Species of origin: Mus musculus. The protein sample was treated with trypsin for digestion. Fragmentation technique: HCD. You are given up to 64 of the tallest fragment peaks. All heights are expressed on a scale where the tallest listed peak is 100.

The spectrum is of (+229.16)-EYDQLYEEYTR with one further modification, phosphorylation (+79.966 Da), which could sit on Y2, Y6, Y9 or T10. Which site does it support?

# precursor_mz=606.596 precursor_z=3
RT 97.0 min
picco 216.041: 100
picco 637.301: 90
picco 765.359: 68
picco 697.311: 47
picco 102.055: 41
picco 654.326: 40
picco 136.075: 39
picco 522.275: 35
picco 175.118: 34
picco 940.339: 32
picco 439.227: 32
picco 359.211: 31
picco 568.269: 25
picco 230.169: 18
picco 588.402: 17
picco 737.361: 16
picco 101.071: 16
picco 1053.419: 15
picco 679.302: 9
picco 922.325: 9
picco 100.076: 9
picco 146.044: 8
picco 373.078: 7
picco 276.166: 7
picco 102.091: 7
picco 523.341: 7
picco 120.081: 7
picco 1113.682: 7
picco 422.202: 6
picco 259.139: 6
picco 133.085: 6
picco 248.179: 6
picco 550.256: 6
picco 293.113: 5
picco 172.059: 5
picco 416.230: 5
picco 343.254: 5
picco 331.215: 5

Y6 accounts for y3 at 439.227, y4 at 568.269 and y5 at 697.311, which Y9 cannot do. When tested against b2 at 522.275, b3 at 637.301 and b4 at 765.359, the placement at Y6 holds and the placement at Y2 does not. The ion evidence from y3 at 439.227, y4 at 568.269 and y5 at 697.311 matches a modified Y6 and not a modification on T10. Site assignment: Y6 ((+229.16)-EYDQLY(+79.97)EEYTR).

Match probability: 99%
Interpreted peaks:
imm Q	101.071
imm E	102.055
imm Y	136.075
y1	175.118
imm Y(ph)	216.041
tag ion	230.169
y2-17	259.139
y2	276.166
internal EY	293.113
a1	331.215
b1	359.211
internal Y(+79.97)E	373.078
y3-17	422.202
y3	439.227
b2	522.275
y4-18	550.256
y4	568.269
b3	637.301
y5-18	679.302
y5	697.311
a4	737.361
b4	765.359
y6-18	922.325
y6	940.339
y7	1053.419